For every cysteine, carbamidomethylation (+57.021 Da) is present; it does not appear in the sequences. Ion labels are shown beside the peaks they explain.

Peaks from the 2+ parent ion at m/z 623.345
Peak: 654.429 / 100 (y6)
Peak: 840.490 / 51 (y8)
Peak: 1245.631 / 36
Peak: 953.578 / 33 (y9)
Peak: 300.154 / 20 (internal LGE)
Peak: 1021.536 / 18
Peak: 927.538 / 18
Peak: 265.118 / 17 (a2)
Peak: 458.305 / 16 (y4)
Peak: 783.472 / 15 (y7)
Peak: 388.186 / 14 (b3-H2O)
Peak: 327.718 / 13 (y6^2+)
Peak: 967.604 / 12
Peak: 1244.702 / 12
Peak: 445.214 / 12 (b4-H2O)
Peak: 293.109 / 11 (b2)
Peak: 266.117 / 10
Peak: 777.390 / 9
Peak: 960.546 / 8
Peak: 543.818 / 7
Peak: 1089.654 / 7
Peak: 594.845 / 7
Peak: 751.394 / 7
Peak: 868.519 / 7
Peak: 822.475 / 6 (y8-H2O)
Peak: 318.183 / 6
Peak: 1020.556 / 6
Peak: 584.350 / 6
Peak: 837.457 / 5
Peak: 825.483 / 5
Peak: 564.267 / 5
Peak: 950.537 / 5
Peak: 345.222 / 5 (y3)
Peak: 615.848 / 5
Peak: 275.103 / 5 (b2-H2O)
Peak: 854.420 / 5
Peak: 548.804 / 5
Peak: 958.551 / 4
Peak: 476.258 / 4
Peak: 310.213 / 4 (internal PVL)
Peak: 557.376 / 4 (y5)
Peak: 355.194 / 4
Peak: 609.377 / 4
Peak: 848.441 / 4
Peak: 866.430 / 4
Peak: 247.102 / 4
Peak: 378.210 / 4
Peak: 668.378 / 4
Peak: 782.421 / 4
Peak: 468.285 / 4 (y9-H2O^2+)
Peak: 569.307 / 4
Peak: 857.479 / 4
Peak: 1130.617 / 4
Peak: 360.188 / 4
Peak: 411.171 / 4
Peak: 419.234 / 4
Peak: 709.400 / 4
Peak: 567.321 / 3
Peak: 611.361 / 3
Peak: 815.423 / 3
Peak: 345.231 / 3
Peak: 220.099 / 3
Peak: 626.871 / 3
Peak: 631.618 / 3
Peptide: EYLGEPVLLGR, probability 99%
Formula: C57H92N14O17
Calculated monoisotopic mass: 1244.6765 Da
Intensity explained: 52%
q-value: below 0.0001
Protein match: Ring hydroxylating diooxygenase (CCNA_00774, A0A0H3C7S2)
Protein positions: 46-56
Neutral mass: 1244.675 Da
Residues whose order the peaks leave open: E1-Y2, L9-R11

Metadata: Species sampled: Caulobacter vibrioides NA1000. The sample: strain: NA1000; material: whole cells. Proteolysis was carried out with trypsin. The mass spectrometer was timsTOF Pro.